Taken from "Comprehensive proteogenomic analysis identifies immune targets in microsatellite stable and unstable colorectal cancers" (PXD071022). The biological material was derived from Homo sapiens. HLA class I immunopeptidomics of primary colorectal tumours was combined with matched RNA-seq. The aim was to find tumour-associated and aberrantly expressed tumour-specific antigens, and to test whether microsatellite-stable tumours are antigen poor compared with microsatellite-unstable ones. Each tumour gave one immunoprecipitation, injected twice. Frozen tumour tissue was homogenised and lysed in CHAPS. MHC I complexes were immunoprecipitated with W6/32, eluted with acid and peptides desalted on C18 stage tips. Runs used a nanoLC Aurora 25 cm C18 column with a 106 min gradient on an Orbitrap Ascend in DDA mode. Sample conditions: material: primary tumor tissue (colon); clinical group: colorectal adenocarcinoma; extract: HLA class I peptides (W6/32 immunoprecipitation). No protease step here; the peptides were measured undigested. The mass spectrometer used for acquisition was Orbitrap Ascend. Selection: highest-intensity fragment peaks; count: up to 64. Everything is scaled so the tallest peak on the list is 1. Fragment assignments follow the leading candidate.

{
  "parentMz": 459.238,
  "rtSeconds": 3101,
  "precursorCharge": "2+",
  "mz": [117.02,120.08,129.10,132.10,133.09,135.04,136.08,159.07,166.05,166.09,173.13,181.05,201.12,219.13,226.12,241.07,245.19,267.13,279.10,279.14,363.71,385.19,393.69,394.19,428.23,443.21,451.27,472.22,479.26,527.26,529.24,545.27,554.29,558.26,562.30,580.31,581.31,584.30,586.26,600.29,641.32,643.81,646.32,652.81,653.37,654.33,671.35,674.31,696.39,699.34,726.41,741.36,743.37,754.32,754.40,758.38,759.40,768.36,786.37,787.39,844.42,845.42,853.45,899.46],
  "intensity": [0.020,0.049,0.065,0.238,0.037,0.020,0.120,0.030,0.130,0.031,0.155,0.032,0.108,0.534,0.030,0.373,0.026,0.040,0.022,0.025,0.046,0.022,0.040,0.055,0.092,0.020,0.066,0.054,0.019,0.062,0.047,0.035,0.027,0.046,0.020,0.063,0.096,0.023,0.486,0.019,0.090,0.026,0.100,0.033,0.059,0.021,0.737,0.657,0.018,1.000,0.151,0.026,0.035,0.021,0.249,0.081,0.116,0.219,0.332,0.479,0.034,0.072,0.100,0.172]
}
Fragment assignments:
m/z 132.10: y1 +L
m/z 219.13: y2 +S
m/z 472.22: b4
m/z 529.24: b5 +G
m/z 586.26: b6 +G
m/z 699.34: b7 +L
m/z 786.37: b8 +S
m/z 393.69: b8(2+)
m/z 201.12: y2-H2O
m/z 768.36: b8-H2O
m/z 558.26: a6
m/z 671.35: a7
m/z 758.38: a8
Match: REGEGGLSL
Confidence: almost certain, 99%
Chemical formula: C37H64N12O15
Matched intensity: 48%
Source protein: Helicase MOV-10 (MOV10, Q9HCE1)
Protein's organism: Homo sapiens
Residues the ladder does not order: R1-E4